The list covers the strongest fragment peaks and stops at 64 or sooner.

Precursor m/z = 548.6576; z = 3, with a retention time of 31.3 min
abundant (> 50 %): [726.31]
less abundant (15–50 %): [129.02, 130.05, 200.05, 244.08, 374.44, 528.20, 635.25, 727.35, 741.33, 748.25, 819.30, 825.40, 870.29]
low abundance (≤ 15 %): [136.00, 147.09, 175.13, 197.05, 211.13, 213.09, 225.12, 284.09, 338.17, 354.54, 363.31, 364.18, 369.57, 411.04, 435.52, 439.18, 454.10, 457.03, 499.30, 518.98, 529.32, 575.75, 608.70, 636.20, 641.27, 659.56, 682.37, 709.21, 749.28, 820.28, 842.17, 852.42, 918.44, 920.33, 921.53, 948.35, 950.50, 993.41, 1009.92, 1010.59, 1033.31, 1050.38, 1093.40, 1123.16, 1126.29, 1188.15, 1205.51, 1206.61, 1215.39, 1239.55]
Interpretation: SHITPVLAVPTPQKR (prob. 99%)
Elemental formula: C74H126N22O20
Marked peaks:
  175.13 y1
  197.05 a2
  225.12 b2
  338.17 b3
  374.44 b7^2
  439.18 b4
  499.30 b10-18^2
  528.20 y4
  529.32 y4+i
  635.25 b6
  636.20 b6+i
  726.31 y6
  727.35 y6+i
  748.25 b7
  749.28 b7+i
  819.30 b8
  820.28 b8+i
  825.40 y7
  918.44 b9
  1205.51 y11

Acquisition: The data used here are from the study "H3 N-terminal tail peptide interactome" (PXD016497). The origin of the sample is Xenopus laevis. Conditions of this sample: material: egg extract; extract: biotinylated H3.3 N-terminal tail peptide pull-down, streptavidin beads. The enzyme used for digestion was trypsin. These are HCD spectra acquired on Orbitrap Fusion. Fragment tolerance: 0.5 m/z.